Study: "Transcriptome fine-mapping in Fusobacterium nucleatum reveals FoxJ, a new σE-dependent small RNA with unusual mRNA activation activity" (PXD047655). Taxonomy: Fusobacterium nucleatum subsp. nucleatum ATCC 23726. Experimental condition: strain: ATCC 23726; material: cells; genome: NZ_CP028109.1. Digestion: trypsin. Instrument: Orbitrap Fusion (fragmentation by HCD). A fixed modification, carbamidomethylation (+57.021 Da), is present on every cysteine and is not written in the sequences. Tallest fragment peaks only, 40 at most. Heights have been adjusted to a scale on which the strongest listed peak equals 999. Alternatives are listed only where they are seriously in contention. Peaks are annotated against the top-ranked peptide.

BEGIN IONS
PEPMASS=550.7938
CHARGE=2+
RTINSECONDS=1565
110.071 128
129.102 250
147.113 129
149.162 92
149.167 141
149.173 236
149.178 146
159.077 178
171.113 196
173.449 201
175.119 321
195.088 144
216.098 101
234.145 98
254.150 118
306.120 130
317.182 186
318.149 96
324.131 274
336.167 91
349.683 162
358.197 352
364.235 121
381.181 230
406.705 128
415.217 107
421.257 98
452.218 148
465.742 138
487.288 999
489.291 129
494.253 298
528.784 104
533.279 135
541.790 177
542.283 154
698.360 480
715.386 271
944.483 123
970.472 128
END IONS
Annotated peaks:
y1 +R: 175.119
y4 +TGR: 489.291
y6 +PE: 715.386
y6(2+): 358.197
y7(2+) +N: 415.217
y8(2+) +T: 465.742
y9(2+) +G: 494.253
b2 +IG: 171.113
y6-17: 698.360
y6-17(2+): 349.683
y7-17(2+): 406.705
y9-17: 970.472
b3-18: 254.150
prec-18(2+): 541.790
prec-17(2+): 542.283
GT internal: 159.077
TN internal: 216.098
Peptide matches: {"IGTNPETGRR": "99%"}
Modified residues: none
Formula: C44H77N17O16
Monoisotopic mass: 1099.5734 Da
Matched intensity: 44%
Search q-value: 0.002
Measured neutral mass: 1099.573 Da